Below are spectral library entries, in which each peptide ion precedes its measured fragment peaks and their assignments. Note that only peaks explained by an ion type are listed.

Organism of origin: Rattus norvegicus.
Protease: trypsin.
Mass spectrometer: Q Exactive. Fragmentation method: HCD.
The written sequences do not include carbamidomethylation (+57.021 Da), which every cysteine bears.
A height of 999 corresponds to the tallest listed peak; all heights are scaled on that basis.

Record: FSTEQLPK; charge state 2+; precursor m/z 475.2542
- 147.1126  290 (y1)
- 207.1130  684 (a2)
- 217.0977  68 (b2-H2O)
- 226.1543  165 (y2-H2O)
- 235.1084  197 (b2)
- 244.1655  999 (y2)
- 318.1440  49 (b3-H2O)
- 357.2517  124 (y3)
- 359.1559  288 (int. TEQ)
- 446.1863  128 (int. STEQ)
- 468.2833  114 (y4-NH3)
- 472.2413  108 (int. TEQL)
- 485.3100  124 (y4)
- 596.3382  56 (y5-H2O)
- 614.3508  180 (y5)
- 706.3437  34 (b6)
- 715.3978  538 (y6)
- 784.4144  42 (y7-H2O)
- 802.4301  564 (y7)
Probability correct: 0.99